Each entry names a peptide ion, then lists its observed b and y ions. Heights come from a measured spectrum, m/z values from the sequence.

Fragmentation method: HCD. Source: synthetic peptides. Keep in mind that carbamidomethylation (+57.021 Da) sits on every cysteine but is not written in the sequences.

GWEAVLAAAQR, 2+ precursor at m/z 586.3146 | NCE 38
175.119 19 y1
244.108 100 b2
303.178 6 y2
373.151 29 b3
374.215 15 y3
444.188 18 b4
445.252 32 y4
516.289 64 y5
543.256 4 b5
629.373 99 y6
656.340 1 b6
728.441 52 y7
799.478 61 y8
928.521 46 y9

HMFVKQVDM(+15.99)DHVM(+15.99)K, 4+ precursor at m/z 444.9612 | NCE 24
147.113 23 y1
265.641 16 y4++
269.107 48 b2
294.148 15 y2
322.173 5 b5++
323.155 3 y5++
378.181 5 b9+++
378.835 12 y9+++
386.202 16 b6++
393.217 22 y3
396.673 21 y6++
416.175 56 b3
421.534 12 y10+++
435.736 22 b7++
454.186 37 y7++
462.209 18 b11+++
493.250 23 b8++
495.232 15 b12+++
503.579 22 y12+++
503.720 55 y8++
515.244 100 b4
530.276 10 y4
544.244 16 b13+++
547.260 35 y13+++
567.750 55 y9++
624.281 10 b10++
631.797 18 y10++
643.338 38 b5
692.810 15 b11++
907.365 13 y7

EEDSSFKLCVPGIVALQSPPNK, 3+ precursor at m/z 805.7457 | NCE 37
147.113 5 y1
228.134 1 y4++
259.092 6 b2
261.156 6 y2
358.208 22 y3
455.261 100 y4
542.293 30 y5
548.183 2 b5
670.352 8 y6
675.306 2 b12++
695.252 2 b6
783.436 13 y7
823.347 2 b7
854.473 20 y8
936.431 5 b8
953.541 14 y9
1096.462 6 b9
1123.647 4 y11
1195.530 7 b10
1220.700 10 y12
1349.604 5 b12
1462.688 2 b13

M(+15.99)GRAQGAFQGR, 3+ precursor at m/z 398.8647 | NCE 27
175.119 33 y1
232.140 33 y2
254.137 18 y4++
309.145 11 b6++
360.199 71 y3
432.202 25 b4
507.267 100 y4
524.276 52 y10++
560.261 7 b5
578.305 17 y5
617.282 24 b6
635.326 38 y6
688.320 18 b7

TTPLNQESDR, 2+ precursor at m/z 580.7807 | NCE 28
203.103 8 b2
290.146 1 y2
300.155 1 b3
374.665 1 y6++
377.178 1 y3
413.239 1 b4
431.207 1 y7++
479.733 100 y8++
506.221 2 y4
527.282 1 b5
530.257 2 y9++
634.279 3 y5
655.341 1 b6
748.322 11 y6
861.406 4 y7
958.459 24 y8
1059.506 1 y9

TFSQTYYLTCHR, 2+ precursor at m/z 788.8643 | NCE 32
175.119 31 y1
249.123 58 b2
312.178 15 y2
336.155 10 b3
464.214 8 b4
472.209 24 y3
506.737 4 y7++
557.261 4 y8++
565.262 10 b5
573.256 72 y4
621.290 6 y9++
664.806 15 y10++
686.340 68 y5
738.340 6 y11++
849.404 100 y6
1012.467 96 y7
1113.515 92 y8
1241.573 19 y9
1328.605 60 y10

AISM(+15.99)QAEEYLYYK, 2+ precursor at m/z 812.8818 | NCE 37
147.113 56 y1
185.128 43 b2
272.160 19 b3
310.176 100 y2
419.196 2 b4
473.239 88 y3
547.254 2 b5
586.324 35 y4
749.387 31 y5
876.377 2 b8
878.429 18 y6
1007.472 25 y7
1078.509 30 y8
1206.568 13 y9
1440.635 3 y11

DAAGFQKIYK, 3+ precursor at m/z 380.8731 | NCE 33
147.113 100 y1
187.071 57 b2
212.134 3 y3++
310.176 98 y2
413.745 29 y6++
423.260 44 y3
442.255 51 y7++
477.774 29 y8++
551.355 46 y4
679.414 42 y5
826.482 15 y6
883.504 16 y7

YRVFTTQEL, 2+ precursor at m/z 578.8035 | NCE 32
132.102 50 y1
261.145 7 y2
320.172 17 b2
334.182 2 b5++
384.706 3 b6++
389.203 3 y3
419.240 11 b3
448.735 1 b7++
490.251 2 y4
513.256 8 b8++
566.309 39 b4
667.356 52 b5
768.404 53 b6
896.462 100 b7
1025.505 50 b8

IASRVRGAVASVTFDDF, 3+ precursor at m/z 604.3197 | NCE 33
166.086 69 y1
185.128 1 b2
281.113 27 y2
396.140 2 y3
406.248 1 b8++
428.262 1 b4
455.783 2 b9++
491.301 6 b10++
534.817 29 b11++
543.209 1 y4
584.352 37 b12++
634.875 69 b13++
683.431 2 b6
708.410 16 b14++
765.923 73 b15++
823.436 100 b16++

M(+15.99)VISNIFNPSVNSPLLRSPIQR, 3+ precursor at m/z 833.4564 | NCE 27
175.119 11 y1
247.111 32 b2
360.195 40 b3
674.354 14 b6
782.452 38 y14++
839.473 20 y15++
913.008 74 y16++
969.550 20 y17++
1026.571 30 y18++
1070.087 100 y19++
1126.629 53 y20++

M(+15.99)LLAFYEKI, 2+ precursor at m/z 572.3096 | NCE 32
132.102 17 y1
260.197 96 y2
261.127 95 b2
374.211 100 b3
389.239 28 y3
552.303 74 y4
699.371 37 y5
770.408 67 y6
883.492 90 y7
996.576 17 y8

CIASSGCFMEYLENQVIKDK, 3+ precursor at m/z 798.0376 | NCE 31
147.113 8 y1
262.140 20 y2
274.122 73 b2
345.159 23 b3
390.235 31 y3
432.191 3 b4
503.319 24 y4
519.223 3 b5
543.811 4 y9++
602.387 9 y5
625.343 4 y10++
730.446 7 y6
736.275 3 b7
755.385 22 y12++
828.919 9 y13++
844.489 17 y7
908.934 5 y14++
937.445 29 y15++
973.531 30 y8
980.961 28 y16++
1024.477 40 y17++
1059.995 100 y18++
1086.615 22 y9
1249.679 26 y10
1378.721 18 y11
1509.762 15 y12
1656.830 6 y13